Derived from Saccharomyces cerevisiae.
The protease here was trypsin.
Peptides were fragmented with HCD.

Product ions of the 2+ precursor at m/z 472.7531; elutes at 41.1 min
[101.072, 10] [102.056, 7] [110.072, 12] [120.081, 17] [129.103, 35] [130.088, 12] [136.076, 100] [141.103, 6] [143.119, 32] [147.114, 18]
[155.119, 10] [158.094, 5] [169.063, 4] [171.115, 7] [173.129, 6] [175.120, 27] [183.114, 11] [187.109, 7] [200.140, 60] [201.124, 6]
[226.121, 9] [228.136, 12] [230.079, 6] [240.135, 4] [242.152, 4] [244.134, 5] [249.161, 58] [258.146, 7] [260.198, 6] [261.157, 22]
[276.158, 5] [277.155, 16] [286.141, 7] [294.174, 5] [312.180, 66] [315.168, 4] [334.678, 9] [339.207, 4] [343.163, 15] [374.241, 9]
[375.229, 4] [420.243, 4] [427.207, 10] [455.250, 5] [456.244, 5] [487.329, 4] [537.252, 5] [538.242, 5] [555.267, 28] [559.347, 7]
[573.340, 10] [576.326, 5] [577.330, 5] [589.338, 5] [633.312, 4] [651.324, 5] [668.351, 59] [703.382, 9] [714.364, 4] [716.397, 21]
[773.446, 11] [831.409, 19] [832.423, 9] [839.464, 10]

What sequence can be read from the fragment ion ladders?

Precursor m/z = 472.7531, charge = 2+, neutral mass = 943.492 Da.

y ions, from the C-terminus, starting at water plus a proton (19.018):
y1 175.120: +156.102 = R
y2 312.180: +137.060 = H
y3 427.207: +115.027 = D
y4 555.267: +128.060 = Q
y5 668.351: +113.084 = L/I
y6 831.409: +163.058 = Y
Step from the last y ion to MH+: 113.09 = L/I

The match is the peptide LYLQDHR. Its calculated mass is 943.488 Da. Telling L from I takes more than these masses.

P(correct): 99%
Explained peaks: y1 (175.12); y2 (312.18); y3 (427.21); y4 (555.27); y5 (668.35); y5^2 (334.68); y6 (831.41); b2 (277.16); y1-NH3 (158.09); y4-H2O (537.25); y4-NH3 (538.24); y5-NH3 (651.32); a2 (249.16); int LQ (242.15); immonium Q (101.07); immonium H (110.07); immonium Y (136.08)